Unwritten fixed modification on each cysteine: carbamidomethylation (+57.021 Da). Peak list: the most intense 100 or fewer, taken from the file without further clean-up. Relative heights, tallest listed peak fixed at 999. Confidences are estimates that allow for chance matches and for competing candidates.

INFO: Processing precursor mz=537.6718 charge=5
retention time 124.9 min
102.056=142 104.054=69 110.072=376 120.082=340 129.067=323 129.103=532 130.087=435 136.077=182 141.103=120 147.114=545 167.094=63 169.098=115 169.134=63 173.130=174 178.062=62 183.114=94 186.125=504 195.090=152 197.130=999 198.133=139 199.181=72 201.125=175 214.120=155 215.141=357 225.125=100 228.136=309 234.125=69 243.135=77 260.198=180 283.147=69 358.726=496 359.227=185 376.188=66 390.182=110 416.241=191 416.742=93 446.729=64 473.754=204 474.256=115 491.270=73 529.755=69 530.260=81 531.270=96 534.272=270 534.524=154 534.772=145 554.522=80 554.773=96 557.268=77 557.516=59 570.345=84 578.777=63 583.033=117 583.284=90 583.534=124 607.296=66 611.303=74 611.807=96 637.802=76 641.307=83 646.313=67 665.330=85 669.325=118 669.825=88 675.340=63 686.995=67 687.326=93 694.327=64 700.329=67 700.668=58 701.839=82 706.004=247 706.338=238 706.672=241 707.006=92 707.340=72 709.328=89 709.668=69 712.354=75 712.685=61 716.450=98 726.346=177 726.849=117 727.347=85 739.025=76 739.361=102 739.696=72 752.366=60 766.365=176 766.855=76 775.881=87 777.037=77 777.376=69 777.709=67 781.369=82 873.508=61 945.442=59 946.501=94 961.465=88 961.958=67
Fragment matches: 147.114 = y1 +K, 260.198 = y2 +L, 716.450 = y6, 358.726 = y6^2, 416.241 = y7^2 +D, 946.501 = y8 +N(deam), 473.754 = y8^2, 531.270 = y9^2 +D, 669.325 = y11^2 +FE, 726.346 = y12^2 +N, 775.881 = y13^2 +V, 961.465 = y16^2 +SFH, 641.307 = y16^3, 686.995 = y17^3 +H, 706.004 = y18^3 +G, 739.025 = y19^3 +V, 777.037 = y20^3 +N, 243.135 = b2 +EI, 129.103 = y1-H2O, 130.087 = y1-NH3, 225.125 = b2-H2O, 102.056 = a1, 215.141 = a2, 110.072 = immonium H, 120.082 = immonium F, 359.227 = y6^2+i, 416.742 = y7^2+i, 474.256 = y8^2+i, 669.825 = y11^2+i, 687.326 = y17^3+i, 706.338 = y18^3+i, 706.672 = y18^3+2i, 707.006 = y18^3+3i, 726.849 = y12^2+i, 727.347 = y12^2+2i, 739.361 = y19^3+i, 739.696 = y19^3+2i, 777.376 = y20^3+i, 777.709 = y20^3+2i
Interpretation: EIINVGHSFHVNFEDN(deam)DNRSVLK, 99%
Mods: deamidation on N16; Chemical formula: C117H178N34O39; Theoretical neutral mass: 2683.2990 Da; Matched intensity: 48%; Backbone bonds with an ion: 15 of 22; Protein: Carbonic anhydrase 1 (CA1, P00915); Residues: 59-81; Order not shown by the fragments: E1-I2, S8-H10, F13-E14, N18-V21

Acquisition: organism=Homo sapiens. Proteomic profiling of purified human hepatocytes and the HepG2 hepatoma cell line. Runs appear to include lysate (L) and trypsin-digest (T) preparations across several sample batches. The sample: method: Q Exactive, LC-MS/MS. Protease used: trypsin. Ion dissociation was performed by HCD.